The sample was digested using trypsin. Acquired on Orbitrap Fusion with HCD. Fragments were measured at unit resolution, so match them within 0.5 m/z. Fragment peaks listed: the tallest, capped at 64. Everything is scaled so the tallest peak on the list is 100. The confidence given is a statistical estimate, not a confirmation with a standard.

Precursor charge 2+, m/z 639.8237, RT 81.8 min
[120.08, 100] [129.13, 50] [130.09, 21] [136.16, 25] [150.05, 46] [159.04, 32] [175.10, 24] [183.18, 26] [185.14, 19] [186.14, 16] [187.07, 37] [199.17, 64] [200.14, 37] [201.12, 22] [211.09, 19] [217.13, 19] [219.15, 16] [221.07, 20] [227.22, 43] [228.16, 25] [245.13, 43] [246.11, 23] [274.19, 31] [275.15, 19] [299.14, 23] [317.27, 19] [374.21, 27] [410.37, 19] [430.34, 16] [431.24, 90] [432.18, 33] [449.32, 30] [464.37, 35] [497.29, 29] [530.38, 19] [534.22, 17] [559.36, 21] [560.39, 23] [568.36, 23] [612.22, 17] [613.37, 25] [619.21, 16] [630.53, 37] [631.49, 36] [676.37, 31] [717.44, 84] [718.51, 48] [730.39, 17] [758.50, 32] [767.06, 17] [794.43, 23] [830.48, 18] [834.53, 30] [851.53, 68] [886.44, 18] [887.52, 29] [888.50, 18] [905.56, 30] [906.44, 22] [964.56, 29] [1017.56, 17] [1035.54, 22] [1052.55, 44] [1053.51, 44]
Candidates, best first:
#1 EDFGISAKPIAM	near certain
Mods: none; Molecular formula: C57H91N13O18S; Monoisotopic mass: 1277.6326 Da; Share of listed intensity explained: 37%; Cleavages seen: 9 of 11; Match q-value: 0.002; Measured neutral mass: 1277.633 Da; Specificity: one end was not made by the enzyme
Assigned peaks:
y(1)	150.05
y(2)	221.07
y(4)	431.24
y(5)	559.36
y(6)	630.53
y(7)	717.44
y(9)	887.52
b(2)	245.13
b(4)	449.32
y(6)-NH3	613.37
y(10)-NH3	1017.56
b(3)-H2O	374.21
a(2)	217.13
a(5)	534.22
y(8) or b(8)-H2O	830.48
Imm-F	120.08
y(4)+i	432.18
y(7)+i	718.51
y(9)+i	888.50